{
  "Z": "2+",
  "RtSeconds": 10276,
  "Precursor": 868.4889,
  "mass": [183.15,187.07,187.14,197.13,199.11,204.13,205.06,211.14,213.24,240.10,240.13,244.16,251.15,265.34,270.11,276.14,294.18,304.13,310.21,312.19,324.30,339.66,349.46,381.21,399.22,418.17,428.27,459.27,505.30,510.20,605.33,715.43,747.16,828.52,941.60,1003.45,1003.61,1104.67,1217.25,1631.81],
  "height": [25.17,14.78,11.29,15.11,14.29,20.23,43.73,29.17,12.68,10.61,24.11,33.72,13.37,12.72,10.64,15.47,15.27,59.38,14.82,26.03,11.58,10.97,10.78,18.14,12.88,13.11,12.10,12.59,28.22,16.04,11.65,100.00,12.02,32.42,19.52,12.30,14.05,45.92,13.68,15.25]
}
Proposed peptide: M[Oxidation]GVNTLYLLPLTSIGK
Conf.: confident
PTMs: oxidation on M1
Calculated monoisotopic mass: 1734.9590 Da
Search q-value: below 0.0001
Taxon: Chlorobaculum tepidum
Neutral mass: 1734.963 Da
Annotated peaks:
183.15  internal LP-CO
204.13  y(2)
205.06  b(2)
211.14  internal LP
240.13  b(3)-CH4SO
276.14  a(3)
294.18  internal PLT-H2O
304.13  b(3)
312.19  internal PLT
399.22  internal PLTS
418.17  b(4)
505.30  y(5)
715.43  y(7)
828.52  y(8)
941.60  y(9)
1104.67  y(10)

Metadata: Organism(s): Chlorobaculum tepidum TLS. Sample details: material: whole cell lysate; time: 40 hours post incubation. Proteolytic enzyme: trypsin. Fragmented using HCD.